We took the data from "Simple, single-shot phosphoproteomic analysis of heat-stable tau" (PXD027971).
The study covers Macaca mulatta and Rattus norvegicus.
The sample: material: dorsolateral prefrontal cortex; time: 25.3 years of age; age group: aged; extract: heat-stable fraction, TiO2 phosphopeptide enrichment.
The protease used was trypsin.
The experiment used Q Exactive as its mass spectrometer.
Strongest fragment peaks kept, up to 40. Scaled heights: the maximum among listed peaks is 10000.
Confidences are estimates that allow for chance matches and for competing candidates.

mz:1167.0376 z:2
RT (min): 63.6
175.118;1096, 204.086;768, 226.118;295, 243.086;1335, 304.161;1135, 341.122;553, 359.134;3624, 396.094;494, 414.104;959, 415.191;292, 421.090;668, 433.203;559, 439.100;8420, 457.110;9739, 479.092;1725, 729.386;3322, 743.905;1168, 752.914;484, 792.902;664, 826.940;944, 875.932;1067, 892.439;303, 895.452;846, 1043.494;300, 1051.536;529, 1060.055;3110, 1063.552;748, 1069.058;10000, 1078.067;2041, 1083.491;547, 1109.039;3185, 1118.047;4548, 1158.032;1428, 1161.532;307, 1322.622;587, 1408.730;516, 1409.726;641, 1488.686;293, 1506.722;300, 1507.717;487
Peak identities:
175.118: y1
304.161: y2
415.191: y3-H2O
433.203: y3
729.386: y6
743.905: y14-H3PO4^2+
792.902: y14^2+
875.932: y16-H3PO4^2+
1063.552: y10-H3PO4
1083.491: b10-H2O
1118.047: precursor-H3PO4^2+
1158.032: precursor-H2O^2+
1161.532: y10
1322.622: b13-H2O
Potential peptides:
- ENAVAPS(ph)PVRAPAPS(ph)PAKEER - probable
Modifications: phosphorylation on S7 and phosphorylation on S15
Elemental formula: C93H155N29O37P2
Precursor mass error: -0.3 ppm
Matched intensity: 25%
Residues the ladder does not order: E1-S7, P8-A11, P12-S15, P16-K18